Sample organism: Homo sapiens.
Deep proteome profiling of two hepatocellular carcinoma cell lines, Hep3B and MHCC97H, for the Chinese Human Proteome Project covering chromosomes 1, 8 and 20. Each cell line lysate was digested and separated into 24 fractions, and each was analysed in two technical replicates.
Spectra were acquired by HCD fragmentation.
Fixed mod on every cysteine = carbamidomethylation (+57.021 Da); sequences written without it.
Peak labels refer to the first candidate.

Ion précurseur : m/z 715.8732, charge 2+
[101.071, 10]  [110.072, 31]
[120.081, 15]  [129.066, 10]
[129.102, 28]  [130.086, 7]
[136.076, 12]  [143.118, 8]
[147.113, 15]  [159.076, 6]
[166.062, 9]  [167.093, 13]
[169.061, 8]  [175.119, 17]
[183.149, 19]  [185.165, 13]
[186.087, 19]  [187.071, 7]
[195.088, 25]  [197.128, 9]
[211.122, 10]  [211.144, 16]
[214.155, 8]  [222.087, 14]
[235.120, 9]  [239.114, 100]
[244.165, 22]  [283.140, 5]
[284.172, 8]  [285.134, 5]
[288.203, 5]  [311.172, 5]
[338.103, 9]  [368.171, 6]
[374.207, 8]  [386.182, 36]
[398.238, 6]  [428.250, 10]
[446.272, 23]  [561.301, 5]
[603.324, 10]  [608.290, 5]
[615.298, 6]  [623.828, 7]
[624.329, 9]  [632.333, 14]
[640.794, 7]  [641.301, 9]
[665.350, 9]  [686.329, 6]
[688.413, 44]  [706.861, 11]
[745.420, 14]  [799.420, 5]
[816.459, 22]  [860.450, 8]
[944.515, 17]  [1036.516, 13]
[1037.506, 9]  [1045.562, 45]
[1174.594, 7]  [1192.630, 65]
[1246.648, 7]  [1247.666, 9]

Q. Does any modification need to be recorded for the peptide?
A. No modification to report.

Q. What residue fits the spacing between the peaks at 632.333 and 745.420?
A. The residue matching the gap of 113.087 is leucine or isoleucine (L/I), residue mass 113.084.

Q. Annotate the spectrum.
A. 175.12 y(1) +R | 288.20 y(2) +L | 446.27 y(4) +AS | 561.30 y(5) +D | 632.33 y(6) +A | 745.42 y(7) +L | 816.46 y(8) +A | 944.52 y(9) +Q | 1045.56 y(10) +T | 1192.63 y(11) +F | 665.35 y(12) 2+ +H | 239.11 b(2) +TH | 386.18 b(3) +F | 686.33 b(6) +TQA | 368.17 b(3)-H2O | 706.86 precursor-H2O 2+ | 159.08 internal AS | 187.07 internal AD | 285.13 internal HF | 101.07 imm Q | 110.07 imm H | 120.08 imm F

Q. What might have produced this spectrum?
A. THFTQALADASLR (prob. 99%)

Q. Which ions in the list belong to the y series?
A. y1, y2, y4, y5, y6, y7, y8, y9, y10, y11 and y12.

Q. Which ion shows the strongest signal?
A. The peak at m/z 239.114 is the ion b(2), which here means the first 2 residues (TH), charge 1+.

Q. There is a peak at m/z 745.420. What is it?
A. The peak at m/z 745.420 is assigned to y(7), which represents the last 7 residues (LADASLR), charge 1+.